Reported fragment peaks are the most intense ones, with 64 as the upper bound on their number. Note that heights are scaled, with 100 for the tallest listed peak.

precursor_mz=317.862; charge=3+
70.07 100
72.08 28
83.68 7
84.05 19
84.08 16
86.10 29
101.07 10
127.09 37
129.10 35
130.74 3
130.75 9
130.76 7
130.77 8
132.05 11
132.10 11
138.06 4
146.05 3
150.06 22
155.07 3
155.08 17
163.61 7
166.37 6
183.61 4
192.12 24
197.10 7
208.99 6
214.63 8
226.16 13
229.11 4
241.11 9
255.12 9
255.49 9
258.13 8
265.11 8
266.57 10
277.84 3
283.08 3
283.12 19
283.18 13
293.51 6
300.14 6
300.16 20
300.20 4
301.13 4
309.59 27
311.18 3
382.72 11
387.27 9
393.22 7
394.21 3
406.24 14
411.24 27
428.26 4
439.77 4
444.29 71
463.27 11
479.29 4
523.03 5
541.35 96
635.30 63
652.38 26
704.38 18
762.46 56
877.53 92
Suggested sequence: GPKQPGRVL 99%
Elemental formula: C42H74N14O11
Calculated monoisotopic mass: 950.5661 Da
Explained intensity: 57%
Cleavages seen: 6 of 8
Source protein: Protein FAM193B (FAM193B, Q96PV7)
Protein positions: 750-758
Observed mass: 950.564 Da
Assigned peaks:
70.07: immonium P
72.08: immonium V
84.05: immonium Q-NH3
84.08: immonium K-NH3
86.10: immonium L/I
101.07: immonium Q
127.09: a2
132.10: y1
155.08: b2
226.16: int. PK
283.18: b3
311.18: int. PGR
387.27: y3
393.22: b4-H2O
394.21: b4-NH3
411.24: b4
444.29: y4
541.35: y5
652.38: y6-NH3
704.38: b7-NH3
877.53: y8-NH3

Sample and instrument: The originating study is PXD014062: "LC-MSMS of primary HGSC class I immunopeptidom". Organism(s): Homo sapiens. Sample conditions: material: ovarian tumor tissue; clinical group: high-grade serous ovarian carcinoma; extract: MHC class I immunoprecipitated peptides (W6/32). Undigested sample; no protease applied. Instrument = Q Exactive HF.